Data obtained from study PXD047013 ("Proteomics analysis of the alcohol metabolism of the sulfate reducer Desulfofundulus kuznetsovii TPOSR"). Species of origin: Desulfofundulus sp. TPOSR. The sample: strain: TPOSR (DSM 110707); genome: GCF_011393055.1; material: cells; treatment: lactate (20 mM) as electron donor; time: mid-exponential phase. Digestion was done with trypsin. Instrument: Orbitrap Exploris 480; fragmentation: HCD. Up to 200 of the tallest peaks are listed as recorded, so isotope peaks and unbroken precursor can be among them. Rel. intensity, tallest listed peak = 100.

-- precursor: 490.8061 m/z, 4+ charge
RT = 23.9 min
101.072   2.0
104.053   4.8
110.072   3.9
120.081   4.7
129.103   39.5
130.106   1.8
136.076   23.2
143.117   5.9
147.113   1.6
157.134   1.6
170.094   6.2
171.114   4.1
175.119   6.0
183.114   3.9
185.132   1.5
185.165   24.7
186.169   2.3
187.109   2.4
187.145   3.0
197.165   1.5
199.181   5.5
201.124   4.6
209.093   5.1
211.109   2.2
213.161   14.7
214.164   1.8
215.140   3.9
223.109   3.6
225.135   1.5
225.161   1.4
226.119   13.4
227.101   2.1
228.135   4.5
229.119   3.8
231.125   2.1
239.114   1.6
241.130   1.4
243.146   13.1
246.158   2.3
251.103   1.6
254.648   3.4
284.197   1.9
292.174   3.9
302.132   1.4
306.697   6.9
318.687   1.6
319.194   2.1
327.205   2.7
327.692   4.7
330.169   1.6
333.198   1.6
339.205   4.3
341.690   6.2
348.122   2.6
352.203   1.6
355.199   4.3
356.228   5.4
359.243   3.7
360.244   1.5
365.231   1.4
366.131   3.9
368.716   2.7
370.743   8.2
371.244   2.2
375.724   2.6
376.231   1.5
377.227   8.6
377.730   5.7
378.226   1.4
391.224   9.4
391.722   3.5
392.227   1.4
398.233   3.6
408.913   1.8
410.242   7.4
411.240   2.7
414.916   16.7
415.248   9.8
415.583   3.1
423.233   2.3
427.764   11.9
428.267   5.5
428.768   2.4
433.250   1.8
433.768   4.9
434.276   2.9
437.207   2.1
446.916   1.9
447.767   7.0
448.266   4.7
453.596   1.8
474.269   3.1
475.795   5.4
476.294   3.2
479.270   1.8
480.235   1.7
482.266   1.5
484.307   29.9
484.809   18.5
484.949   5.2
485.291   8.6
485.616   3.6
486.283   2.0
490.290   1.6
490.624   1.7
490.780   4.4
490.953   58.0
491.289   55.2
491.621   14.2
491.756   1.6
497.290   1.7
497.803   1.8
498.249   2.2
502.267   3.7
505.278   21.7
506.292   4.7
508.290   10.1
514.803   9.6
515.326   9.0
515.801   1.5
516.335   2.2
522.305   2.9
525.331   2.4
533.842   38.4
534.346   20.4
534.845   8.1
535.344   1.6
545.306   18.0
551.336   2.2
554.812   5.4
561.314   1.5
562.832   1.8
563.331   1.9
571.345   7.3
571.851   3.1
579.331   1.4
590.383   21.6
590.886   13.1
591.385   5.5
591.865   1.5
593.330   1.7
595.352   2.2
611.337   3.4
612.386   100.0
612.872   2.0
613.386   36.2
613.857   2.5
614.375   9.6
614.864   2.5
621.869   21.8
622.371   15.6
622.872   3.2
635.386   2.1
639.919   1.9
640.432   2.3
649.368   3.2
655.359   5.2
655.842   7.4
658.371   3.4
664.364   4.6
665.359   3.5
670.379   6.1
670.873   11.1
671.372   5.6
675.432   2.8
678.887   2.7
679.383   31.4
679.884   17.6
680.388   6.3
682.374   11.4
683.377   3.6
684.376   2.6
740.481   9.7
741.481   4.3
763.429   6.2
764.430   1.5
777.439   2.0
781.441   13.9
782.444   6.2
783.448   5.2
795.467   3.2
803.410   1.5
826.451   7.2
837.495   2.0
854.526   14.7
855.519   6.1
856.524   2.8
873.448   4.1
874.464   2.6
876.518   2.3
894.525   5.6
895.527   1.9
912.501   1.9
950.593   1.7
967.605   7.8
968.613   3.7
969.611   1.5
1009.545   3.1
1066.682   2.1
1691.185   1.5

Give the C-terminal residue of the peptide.
R (arginine).

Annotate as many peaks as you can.
y6 612.386 | y10++ 533.842 | y6 iso1 613.386 | y9++ 484.307 | int VL-CO 185.165 | y11++ 590.383 | y10++ iso1 534.346 | y9++ iso1 484.809 | int VL 213.161 | y8 854.526 | b7 781.441 | y11++ iso1 590.886 | int NK 243.146 | y8++ 427.764 | b6 682.374 | y7 740.481 | b7++ 391.224 | y5 515.326 | y7++ 370.743 | y10++ iso2 534.845 | y9 967.605 | b8++ 447.767 | y6++ 306.697 | b7 iso1 782.444 | b7-H2O 763.429 | b6++ 341.690 | y1 175.119 | int AV-CO 143.117 | b8 894.525 | y11++ iso2 591.385 | y8++ iso1 428.267 | y9-NH3++ 475.795 | y10+++ 356.228 | b7 iso2 783.448 | imm M 104.053 | b8++ iso1 448.266 | b6-H2O 664.364 | int LN 228.135 | y7 iso1 741.481 | int AV 171.114 | imm H 110.072 | int TL 215.140 | y9 iso1 968.613 | y3 359.243 | b6 iso1 683.377 | b7++ iso1 391.722 | b5 611.337 | y9-NH3++ iso1 476.294 | int TL-CO 187.145 | y13++ 675.432 | int VLN 327.205 | b6 iso2 684.376 | y8++ iso2 428.768 | y10-NH3++ 525.331 | y2 246.158 | int VL-CO iso1 186.169 | int HTLA 423.233 | b8-H2O 876.518 | y7++ iso1 371.244 | b4 498.249 | y6-NH3 595.352 | y5 iso1 516.335 | y10 1066.682 | y8-NH3 837.495 | y12++ 639.919 | b8 iso1 895.527 | int LAV 284.197 | int VL iso1 214.164 | b5-H2O 593.330 | b4-H2O 480.235 | y9-NH3 950.593 | y10++ iso3 535.344 | int HT 239.114 | y9 iso2 969.611 | y3 iso1 360.244 | b7-H2O iso1 764.430 | b7++ iso2 392.227

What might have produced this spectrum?
MKHTLAVLVLNKPGVLAR (firm, 99%)

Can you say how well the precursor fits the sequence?
Against the calculated m/z of 490.8027, the error is +7.0 ppm.

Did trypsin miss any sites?
Number missed: 1, directly after K2.

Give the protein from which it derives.
Acetolactate synthase small subunit (SAMN02745219_02641, A0A1M6JL77, Desulfofundulus thermosubterraneus), residues 1 to 18.

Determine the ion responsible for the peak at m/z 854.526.
The ion at m/z 854.526 is y8, corresponding to the last 8 residues (NKPGVLAR), charge 1+.